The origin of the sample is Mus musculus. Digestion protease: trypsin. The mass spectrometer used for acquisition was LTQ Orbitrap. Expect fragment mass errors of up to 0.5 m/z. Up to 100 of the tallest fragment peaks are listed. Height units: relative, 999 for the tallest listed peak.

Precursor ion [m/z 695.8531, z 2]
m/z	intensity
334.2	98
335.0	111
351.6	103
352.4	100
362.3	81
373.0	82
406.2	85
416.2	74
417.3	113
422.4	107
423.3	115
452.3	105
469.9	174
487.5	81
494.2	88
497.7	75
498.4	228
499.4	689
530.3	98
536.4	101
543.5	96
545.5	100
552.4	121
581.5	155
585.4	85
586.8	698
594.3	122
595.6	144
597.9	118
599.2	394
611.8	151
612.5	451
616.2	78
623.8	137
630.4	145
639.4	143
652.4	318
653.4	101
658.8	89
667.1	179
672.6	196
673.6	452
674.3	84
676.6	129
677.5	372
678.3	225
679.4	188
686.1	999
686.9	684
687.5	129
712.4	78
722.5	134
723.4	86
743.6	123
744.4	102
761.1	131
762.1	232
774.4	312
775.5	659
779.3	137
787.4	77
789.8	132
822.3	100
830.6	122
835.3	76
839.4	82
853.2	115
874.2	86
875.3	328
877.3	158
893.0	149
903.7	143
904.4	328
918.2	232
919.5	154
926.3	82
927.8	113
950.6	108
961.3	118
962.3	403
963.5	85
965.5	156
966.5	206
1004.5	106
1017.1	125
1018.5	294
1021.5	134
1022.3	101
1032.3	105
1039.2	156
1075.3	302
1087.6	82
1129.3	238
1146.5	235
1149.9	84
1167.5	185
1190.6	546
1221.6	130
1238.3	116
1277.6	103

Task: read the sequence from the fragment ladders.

The neutral mass calculated from the precursor m/z 695.8531 and charge 2+ is 1389.692 Da.

We read the y series from the C-terminus, starting from water plus a proton (19.018):
y? 499.4: +480.4 = an open gap
y? 612.5: +113.1 = L/I
y? 775.5: +163.0 = Y
y? 904.4: +128.9 = E
y? 1018.5: +114.1 = N
y? 1075.3: +56.8 = G
y? 1190.6: +115.3 = D
y? 1277.6: +87.0 = S
What is left from the last y ion to MH+: 113.1 = L/I

Here is the b series, read from the N-terminus and starting from a proton (1.007):
b? 616.2: +615.2 = an open gap
b? 779.3: +163.1 = Y
b? 1167.5: +388.2 = an open gap
(MH+ - H2O) less the final b ion: 205.2 = an open gap

b 1167.5 plus y 499.4 differs from the neutral mass plus two protons by 275.2 = possibly C(+57.02) + D, or F + K/Q, or K/Q + M(+15.99)

These steps get as far as LSDGNEYL[gap 275.2][gap 205.2], leaving the gaps open. L stands for leucine or isoleucine, which have the same mass.

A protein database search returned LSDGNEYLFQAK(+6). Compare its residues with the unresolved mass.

275.2 Da is FQ, whose residues add up to 275.127.
205.2 Da is AK(+6), whose residues add up to 205.152.
The peptide's calculated mass is 1389.687 Da.

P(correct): 99%
Matched peaks:
- y3-H2O, 334.2
- y4, 499.4
- y5-H2O, 594.3
- y5, 612.5
- b6, 616.2
- y6, 775.5
- b7, 779.3
- y7, 904.4
- y8, 1018.5
- b9-H2O, 1021.5
- b9-H2O 13C, 1022.3
- y9, 1075.3
- b10, 1167.5
- y10, 1190.6
- b11-NH3, 1221.6
- y11, 1277.6